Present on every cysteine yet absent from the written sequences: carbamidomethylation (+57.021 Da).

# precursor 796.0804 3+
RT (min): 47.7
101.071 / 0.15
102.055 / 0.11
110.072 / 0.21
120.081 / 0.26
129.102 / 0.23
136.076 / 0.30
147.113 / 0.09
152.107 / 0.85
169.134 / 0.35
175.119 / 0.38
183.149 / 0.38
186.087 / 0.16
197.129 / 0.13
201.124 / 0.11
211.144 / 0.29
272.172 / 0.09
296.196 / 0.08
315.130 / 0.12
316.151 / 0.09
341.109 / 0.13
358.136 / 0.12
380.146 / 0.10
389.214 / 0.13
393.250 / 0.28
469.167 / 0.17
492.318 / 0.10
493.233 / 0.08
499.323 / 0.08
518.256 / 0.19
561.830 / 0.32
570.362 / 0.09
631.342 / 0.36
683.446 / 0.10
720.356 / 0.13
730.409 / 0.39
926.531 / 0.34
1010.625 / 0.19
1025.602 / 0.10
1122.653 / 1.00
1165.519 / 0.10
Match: VTDYLQMGQEVPVK[+68.0262]VLEVDR, 99%
Mods: crotonylation on K14
Formula: C106H172N26O34S
Monoisotopic mass: 2385.2250 Da
Bonds covered: 12 of 19
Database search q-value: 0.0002
Stretches of unproven order: V1-T2, Y4-Q6, M7-E10, V18-D19
Assigned peaks: y9 at 1122.653, y6 at 730.409, y1 at 175.119, y5 at 631.342, VP-CO internal at 169.134, y7 at 926.531, y9^2 at 561.830, immonium Y at 136.076, PVK[+68.0262] internal at 393.250, y4 at 518.256, GQ internal at 186.087, immonium Q at 101.071, VP internal at 197.129, y3 at 389.214, b6 at 720.356, GQE internal at 315.130, b2 at 201.124, immonium E at 102.055, TDY internal at 380.146, VPVK[+68.0262] internal at 492.318, y8 at 1025.602, b10 at 1165.519, b3 at 316.151, VK[+68.0262] internal at 296.196, TDYL internal at 493.233

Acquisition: The sample was sourced from Escherichia coli. Recorded for this sample: material: whole-cell protein; genotype: wild type; extract: crotonyl-lysine peptide enrichment. enzyme=trypsin. Peptides were fragmented with HCD and the spectra were recorded on Q Exactive.